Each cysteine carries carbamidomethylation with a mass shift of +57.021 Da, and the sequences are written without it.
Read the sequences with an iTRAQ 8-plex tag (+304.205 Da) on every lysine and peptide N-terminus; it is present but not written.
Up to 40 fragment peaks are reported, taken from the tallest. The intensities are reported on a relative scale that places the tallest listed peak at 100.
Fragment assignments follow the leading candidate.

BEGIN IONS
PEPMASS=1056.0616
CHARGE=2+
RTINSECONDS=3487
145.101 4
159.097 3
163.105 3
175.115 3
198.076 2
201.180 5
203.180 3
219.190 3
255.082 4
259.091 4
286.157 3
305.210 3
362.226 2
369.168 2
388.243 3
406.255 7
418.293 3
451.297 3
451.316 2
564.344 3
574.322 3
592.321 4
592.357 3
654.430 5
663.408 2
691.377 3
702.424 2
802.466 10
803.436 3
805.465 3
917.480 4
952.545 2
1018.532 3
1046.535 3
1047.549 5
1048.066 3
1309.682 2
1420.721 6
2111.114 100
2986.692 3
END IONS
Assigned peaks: y2-NH3 (286.157), b1 (406.255), a2 (564.344), b2-H2O (574.322), a3 (663.408), y6 (802.466), b4 (805.465), y7 (917.480), y8 (1046.535), precursor-NH3++ (1047.549), b8 (1309.682), y11 (1420.721)
Leading candidate: TWVNFLEDTWVLQR, probability 90%
Modified residues: only the fixed ones
Precursor error: -3.2 ppm
Share of listed intensity explained: 22%
Bond coverage: 6 of 13
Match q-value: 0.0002
Neutral mass: 2110.109 Da

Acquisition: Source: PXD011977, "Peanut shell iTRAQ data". Sampled organism(s): Arachis hypogaea. The digest was prepared with trypsin. Tandem mass spectra were obtained on TripleTOF 5600.